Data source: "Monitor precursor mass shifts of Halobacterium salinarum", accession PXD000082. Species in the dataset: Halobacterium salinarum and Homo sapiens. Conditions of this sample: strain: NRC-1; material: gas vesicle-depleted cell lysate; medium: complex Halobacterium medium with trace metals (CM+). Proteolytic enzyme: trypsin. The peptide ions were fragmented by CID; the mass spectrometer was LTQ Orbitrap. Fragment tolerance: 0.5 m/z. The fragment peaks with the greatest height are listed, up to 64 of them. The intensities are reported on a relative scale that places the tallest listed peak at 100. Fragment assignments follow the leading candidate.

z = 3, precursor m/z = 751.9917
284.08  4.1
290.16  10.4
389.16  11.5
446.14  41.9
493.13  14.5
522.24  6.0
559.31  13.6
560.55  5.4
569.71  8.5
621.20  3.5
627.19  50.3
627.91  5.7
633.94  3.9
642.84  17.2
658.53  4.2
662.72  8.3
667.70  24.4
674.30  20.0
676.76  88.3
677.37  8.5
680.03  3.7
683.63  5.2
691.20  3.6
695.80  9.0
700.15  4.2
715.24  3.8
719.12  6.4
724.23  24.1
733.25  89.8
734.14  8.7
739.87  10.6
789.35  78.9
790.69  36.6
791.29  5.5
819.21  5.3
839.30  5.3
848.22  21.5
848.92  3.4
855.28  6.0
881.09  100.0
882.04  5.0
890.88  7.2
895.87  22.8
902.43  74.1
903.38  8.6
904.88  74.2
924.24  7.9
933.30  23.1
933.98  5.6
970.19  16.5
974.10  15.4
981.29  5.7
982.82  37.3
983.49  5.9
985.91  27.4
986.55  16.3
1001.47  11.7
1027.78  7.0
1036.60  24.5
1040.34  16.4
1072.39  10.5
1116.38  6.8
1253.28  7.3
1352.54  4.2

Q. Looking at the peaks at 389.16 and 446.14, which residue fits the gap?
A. The interval measures 56.98 and matches glycine (G), residue mass 57.02.

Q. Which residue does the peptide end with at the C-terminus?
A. Arginine, R.

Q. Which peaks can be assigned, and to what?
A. 290.16 (y2 +DR) | 389.16 (y3 +V) | 446.14 (y4 +G) | 559.31 (y5 +L) | 674.30 (y6 +D) | 789.35 (y7 +D) | 902.43 (y8 +L) | 1001.47 (y9 +V) | 1116.38 (y10 +D) | 642.84 (y12++ +PA) | 855.28 (b8) | 970.19 (b9 +D) | 569.71 (b11++ +PA) | 1253.28 (b12 +D) | 627.19 (b12++) | 1352.54 (b13 +V) | 676.76 (b13++) | 733.25 (b14++ +L) | 790.69 (b15++ +D) | 848.22 (b16++ +D) | 904.88 (b17++ +L) | 933.30 (b18++ +G) | 982.82 (b19++ +V) | 1040.34 (b20++ +D) | 983.49 (y9-H2O) | 633.94 (y12-H2O++) | 284.08 (b3-H2O) | 667.70 (b13-H2O++) | 724.23 (b14-H2O++) | 839.30 (b16-H2O++) | 895.87 (b17-H2O++) | 974.10 (b19-H2O++) | 903.38 (y8 iso1)

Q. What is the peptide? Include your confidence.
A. {"AETHDGDEDPADVLDDLGVDR": "90%"}

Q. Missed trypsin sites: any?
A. Count: 0.